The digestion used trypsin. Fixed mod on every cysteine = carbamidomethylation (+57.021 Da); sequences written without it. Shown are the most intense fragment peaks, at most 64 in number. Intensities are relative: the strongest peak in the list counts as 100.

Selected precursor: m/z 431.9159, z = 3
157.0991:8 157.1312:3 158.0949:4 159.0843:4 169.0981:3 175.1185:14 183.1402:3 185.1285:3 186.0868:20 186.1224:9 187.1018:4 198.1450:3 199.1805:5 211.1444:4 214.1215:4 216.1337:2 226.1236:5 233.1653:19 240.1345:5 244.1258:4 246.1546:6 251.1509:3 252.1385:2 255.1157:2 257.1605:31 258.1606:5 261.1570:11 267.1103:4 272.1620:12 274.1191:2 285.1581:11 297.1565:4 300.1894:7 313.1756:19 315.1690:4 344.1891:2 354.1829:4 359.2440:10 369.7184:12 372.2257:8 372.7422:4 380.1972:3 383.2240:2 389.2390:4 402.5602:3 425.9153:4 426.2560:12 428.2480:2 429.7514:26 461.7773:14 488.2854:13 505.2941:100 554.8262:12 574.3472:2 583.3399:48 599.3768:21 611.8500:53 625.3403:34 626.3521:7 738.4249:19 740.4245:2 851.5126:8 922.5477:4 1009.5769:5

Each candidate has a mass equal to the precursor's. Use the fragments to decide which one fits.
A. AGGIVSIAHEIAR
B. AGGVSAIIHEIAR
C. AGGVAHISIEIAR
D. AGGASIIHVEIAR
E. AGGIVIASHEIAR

Pick B, AGGVSAIIHEIAR.

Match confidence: confident
What each peak is: int GV = 157.0991 | a3 = 158.0949 | y1 = 175.1185 | int AI = 185.1285 | b3 = 186.0868 | y2 = 246.1546 | int IH = 251.1509 | a4 = 257.1605 | int HE = 267.1103 | int SAI = 272.1620 | b4 = 285.1581 | y5(2+) = 313.1756 | int GVSA = 315.1690 | b5-H2O = 354.1829 | y3 = 359.2440 | y6(2+) = 369.7184 | precursor-H2O(3+) = 425.9153 | y7(2+) = 426.2560 | y8(2+) = 461.7773 | y4 = 488.2854 | y9(2+) = 505.2941 | y10(2+) = 554.8262 | y11(2+) = 583.3399 | y12(2+) = 611.8500 | y5 = 625.3403 | y6 = 738.4249 | y7 = 851.5126 | y8 = 922.5477 | y9 = 1009.5769